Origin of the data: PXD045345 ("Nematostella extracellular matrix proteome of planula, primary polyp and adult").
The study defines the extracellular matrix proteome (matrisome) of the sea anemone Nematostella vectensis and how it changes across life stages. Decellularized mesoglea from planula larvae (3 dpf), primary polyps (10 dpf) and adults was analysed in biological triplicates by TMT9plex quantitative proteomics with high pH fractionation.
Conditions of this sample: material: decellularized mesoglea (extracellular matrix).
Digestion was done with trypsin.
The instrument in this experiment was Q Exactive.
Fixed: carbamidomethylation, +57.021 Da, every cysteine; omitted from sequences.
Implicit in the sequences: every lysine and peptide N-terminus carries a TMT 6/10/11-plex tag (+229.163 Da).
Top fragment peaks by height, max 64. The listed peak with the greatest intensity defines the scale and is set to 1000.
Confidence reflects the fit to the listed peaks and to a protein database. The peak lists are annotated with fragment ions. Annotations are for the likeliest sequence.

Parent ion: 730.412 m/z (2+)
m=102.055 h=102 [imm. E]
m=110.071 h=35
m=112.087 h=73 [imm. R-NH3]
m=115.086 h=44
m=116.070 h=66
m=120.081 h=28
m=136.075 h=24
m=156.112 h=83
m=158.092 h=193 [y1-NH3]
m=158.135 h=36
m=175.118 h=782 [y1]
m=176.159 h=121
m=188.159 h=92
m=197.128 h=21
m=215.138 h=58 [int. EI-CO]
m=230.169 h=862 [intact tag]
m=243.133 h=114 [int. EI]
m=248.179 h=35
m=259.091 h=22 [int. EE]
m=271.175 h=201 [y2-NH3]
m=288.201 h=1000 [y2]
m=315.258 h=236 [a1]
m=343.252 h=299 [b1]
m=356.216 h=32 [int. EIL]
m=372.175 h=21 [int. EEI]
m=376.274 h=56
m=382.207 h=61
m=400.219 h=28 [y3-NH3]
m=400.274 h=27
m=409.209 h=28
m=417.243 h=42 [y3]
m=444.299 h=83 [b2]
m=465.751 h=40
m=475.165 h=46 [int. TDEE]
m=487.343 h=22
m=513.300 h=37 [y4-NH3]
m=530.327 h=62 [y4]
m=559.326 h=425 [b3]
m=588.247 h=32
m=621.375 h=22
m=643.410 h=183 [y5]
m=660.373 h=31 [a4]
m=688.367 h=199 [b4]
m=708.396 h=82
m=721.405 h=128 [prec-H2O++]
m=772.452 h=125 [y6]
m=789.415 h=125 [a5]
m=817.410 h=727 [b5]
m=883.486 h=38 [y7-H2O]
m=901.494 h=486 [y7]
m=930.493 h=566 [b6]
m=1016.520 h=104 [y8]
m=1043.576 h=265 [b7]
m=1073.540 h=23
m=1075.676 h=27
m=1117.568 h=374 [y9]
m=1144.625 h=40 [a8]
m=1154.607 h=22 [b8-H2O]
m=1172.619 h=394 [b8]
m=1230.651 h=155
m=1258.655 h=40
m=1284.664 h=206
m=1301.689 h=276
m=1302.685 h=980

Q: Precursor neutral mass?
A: Multiplying (m/z − 1.00728) by 2 gives a neutral mass of 1458.809 Da.

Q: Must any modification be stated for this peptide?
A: No, there is none to report.

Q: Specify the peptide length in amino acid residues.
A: Number of residues: 10.

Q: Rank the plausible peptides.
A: LTDEEILELR (confident)

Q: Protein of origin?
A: EF-hand domain-containing protein (NEMVEDRAFT_v1g177264, A7RFS3), residues 11 to 20.